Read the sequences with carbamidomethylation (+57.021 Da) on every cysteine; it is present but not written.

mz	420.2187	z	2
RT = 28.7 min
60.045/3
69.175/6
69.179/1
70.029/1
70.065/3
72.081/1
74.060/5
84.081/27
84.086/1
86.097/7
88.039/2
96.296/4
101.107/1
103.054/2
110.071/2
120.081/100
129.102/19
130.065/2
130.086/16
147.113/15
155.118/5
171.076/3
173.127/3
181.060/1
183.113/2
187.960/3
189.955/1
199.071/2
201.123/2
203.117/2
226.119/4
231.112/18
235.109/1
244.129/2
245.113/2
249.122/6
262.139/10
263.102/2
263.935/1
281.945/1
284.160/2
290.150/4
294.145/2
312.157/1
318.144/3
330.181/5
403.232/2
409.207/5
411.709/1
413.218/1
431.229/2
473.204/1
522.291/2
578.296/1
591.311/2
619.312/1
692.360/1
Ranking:
1) VMLSFDK, 95%
Precursor error: -3.6 ppm | Share of listed intensity explained: 76% | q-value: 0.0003 | Protein: High-affinity branched-chain amino acid transport ATP-binding protein LivF (livF, P22731) | Protein positions: 4-10 | Protein's organism: Escherichia coli | Precursor neutral mass: 838.423 Da
Fragment annotation: imm. F at 120.081, imm. K-NH3 at 84.081, y1-H2O at 129.102, b2 at 231.112, y1-NH3 at 130.086, y1 at 147.113, y2 at 262.139, imm. L/I at 86.097, y3 at 409.207, imm. S at 60.045, int. LS-CO at 173.127, b4 at 431.229, y2-H2O at 244.129, int. LS-H2O at 183.113, y5-H2O at 591.311, int. FD at 263.102, a4 at 403.232, int. LS at 201.123, imm. D at 88.039, a2 at 203.117, y2-NH3 at 245.113, imm. K at 101.107, b5 at 578.296, b4-H2O at 413.218, imm. V at 72.081, int. SF at 235.109, parent-NH3++ at 411.709

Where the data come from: The sample was taken from Escherichia coli. The proteins were cleaved with trypsin. The peptide ions were fragmented by HCD; the mass spectrometer was Q Exactive.